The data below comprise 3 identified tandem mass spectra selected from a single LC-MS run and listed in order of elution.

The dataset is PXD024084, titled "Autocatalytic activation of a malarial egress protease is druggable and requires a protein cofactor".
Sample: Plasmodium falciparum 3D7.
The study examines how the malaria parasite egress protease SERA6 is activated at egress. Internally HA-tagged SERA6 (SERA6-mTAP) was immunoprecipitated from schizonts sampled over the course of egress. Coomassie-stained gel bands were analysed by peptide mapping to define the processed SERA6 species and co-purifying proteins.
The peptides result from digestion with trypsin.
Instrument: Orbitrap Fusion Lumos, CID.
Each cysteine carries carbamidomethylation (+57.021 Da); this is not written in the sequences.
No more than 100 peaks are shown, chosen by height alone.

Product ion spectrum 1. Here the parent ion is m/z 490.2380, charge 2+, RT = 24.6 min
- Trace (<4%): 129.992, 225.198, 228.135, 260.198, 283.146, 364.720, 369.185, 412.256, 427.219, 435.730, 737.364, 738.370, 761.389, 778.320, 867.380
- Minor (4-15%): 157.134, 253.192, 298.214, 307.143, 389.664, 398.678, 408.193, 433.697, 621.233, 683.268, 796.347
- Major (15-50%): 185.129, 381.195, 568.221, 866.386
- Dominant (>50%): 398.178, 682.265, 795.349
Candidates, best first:
1. IALNCTCK (almost certain)
Modifications: only the fixed ones
Formula: C39H70N12O13S2
Matched intensity: 86%
What each peak is:
y6: 795.35
y6^2+: 398.18
y5: 682.27
y7: 866.39
b2: 185.13
y4: 568.22
y6 isotope: 796.35
a2: 157.13
y7^2+: 433.70
y6-17^2+: 389.66
y3: 408.19
y2: 307.14
b3: 298.21
y5 isotope: 683.27
y6^2+ isotope: 398.68
b4: 412.26
internal-LN: 228.14
y6-17: 778.32

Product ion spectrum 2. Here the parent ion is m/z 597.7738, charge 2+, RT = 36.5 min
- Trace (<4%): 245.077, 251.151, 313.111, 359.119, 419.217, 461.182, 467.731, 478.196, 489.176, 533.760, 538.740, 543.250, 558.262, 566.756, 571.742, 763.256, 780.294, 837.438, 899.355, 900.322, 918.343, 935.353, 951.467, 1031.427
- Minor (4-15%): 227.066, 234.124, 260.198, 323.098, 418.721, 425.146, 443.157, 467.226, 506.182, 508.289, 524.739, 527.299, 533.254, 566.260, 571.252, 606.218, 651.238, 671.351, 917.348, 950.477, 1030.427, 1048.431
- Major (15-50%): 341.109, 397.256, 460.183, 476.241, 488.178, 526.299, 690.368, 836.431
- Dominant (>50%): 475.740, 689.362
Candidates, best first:
1. EDNFYEHLK (almost certain)
Modifications: none
Formula: C54H75N13O18
Matched intensity: 81%
What each peak is:
y5: 689.36
y7^2+: 475.74
y4: 526.30
b3-18: 341.11
b4-18: 488.18
y6: 836.43
y3: 397.26
y5 isotope: 690.37
y7^2+ isotope: 476.24
y8^2+: 533.25
b8-18: 1030.43
b7-18: 917.35
y4-18: 508.29
y7-17^2+: 467.23
y7: 950.48
y2: 260.20
y6^2+: 418.72
b8: 1048.43
y5-18: 671.35
y4 isotope: 527.30
y8-17^2+: 524.74
b5-18: 651.24
b2-18: 227.07
b7: 935.35
b8-18 isotope: 1031.43
b7-18 isotope: 918.34
y8^2+ isotope: 533.76
internal-HL: 251.15
b3: 359.12
y6 isotope: 837.44
b2: 245.08
y7-17^2+ isotope: 467.73

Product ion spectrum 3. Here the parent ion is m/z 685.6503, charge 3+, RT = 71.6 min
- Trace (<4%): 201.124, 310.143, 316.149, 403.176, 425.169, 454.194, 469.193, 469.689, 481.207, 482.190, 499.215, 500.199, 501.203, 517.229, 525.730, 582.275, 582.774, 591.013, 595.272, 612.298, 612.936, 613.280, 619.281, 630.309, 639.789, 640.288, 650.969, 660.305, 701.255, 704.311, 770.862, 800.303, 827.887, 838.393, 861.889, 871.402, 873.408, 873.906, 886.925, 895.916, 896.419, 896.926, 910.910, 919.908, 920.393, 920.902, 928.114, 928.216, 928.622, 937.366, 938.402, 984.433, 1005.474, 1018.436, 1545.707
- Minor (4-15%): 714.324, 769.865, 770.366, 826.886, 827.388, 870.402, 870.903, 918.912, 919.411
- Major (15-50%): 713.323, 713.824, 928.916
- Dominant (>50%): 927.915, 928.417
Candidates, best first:
1. SIDSNIFDLLHVM[+15.9949]EDM[+31.9898]K (highly likely)
Modifications: oxidation on M13 and dioxidation on M16
Formula: C87H139N21O32S2
Matched intensity: 96%
What each peak is:
y15^2+ isotope: 928.42
y15^2+: 927.92
y15^2+ 2nd isotope: 928.92
y11^2+: 713.32
y11^2+ isotope: 713.82
y14^2+: 870.40
y14^2+ isotope: 870.90
y12^2+: 769.87
y12^2+ isotope: 770.37
y15-18^2+ isotope: 919.41
y15-18^2+: 918.91
y13^2+: 826.89
y13^2+ isotope: 827.39
y11^2+ 2nd isotope: 714.32
y10^2+: 639.79
y15-18^2+ 2nd isotope: 919.91
b6-17: 613.28
y10^2+ isotope: 640.29
y15-64^2+: 895.92
y14^2+ 2nd isotope: 871.40
y15-64^2+ isotope: 896.42
b6: 630.31
y2: 310.14
b6-18: 612.30
y9^2+: 582.28
b5-17: 500.20
y12^2+ 2nd isotope: 770.86
y7^2+: 469.19
y13^2+ 2nd isotope: 827.89
b3: 316.15
y9^2+ isotope: 582.77
b5-18: 499.22
y8^2+: 525.73
b15^2+: 873.41
b5: 517.23
b15^2+ isotope: 873.91
y15-64^2+ 2nd isotope: 896.93
y11-18^2+: 704.31
y3: 425.17
b2: 201.12
b5-17 isotope: 501.20
y14-17^2+: 861.89